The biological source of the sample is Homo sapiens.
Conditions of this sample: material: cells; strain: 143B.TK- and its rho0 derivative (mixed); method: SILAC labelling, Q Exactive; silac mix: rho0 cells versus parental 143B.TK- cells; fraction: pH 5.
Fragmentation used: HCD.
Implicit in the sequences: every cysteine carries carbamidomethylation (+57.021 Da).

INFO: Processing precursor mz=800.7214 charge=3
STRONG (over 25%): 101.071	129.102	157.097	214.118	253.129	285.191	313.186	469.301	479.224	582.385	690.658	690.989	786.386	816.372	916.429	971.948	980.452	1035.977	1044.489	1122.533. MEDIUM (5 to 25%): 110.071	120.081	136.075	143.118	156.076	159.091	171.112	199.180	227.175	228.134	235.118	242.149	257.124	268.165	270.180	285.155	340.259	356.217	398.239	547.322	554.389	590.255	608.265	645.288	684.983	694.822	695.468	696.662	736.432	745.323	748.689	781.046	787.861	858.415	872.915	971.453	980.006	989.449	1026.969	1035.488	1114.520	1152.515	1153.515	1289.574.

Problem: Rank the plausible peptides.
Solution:
- (carb)-LGVQQSLGWVHYMIHEPEPH | 0.99

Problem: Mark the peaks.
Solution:
  101.07 Imm-Q
  110.07 Imm-H
  129.10 a1
  136.08 Imm-Y
  143.12 int. LG-CO
  156.08 y1
  157.10 b1
  159.09 Imm-W
  171.11 int. LG
  214.12 b2
  228.13 int. VQ
  235.12 y2-H2O
  253.13 y2
  257.12 int. QQ
  285.16 int. GVQ
  285.19 a3
  313.19 b3
  479.22 y4
  590.26 y5-H2O
  608.27 y5
  645.29 y10++
  694.82 y11++
  696.66 y17+++
  745.32 y6
  748.69 y19+++
  787.86 y12++
  816.37 y13++
  858.42 y7
  872.92 y14++
  916.43 y15++
  971.95 y16-NH3++
  980.45 y16++
  989.45 y8
  1035.49 y17-H2O++
  1035.98 y17-NH3++
  1044.49 y17++
  1114.52 b19-NH3++
  1122.53 y19++
  1152.52 y9
  1153.52 y9 iso1
  1289.57 y10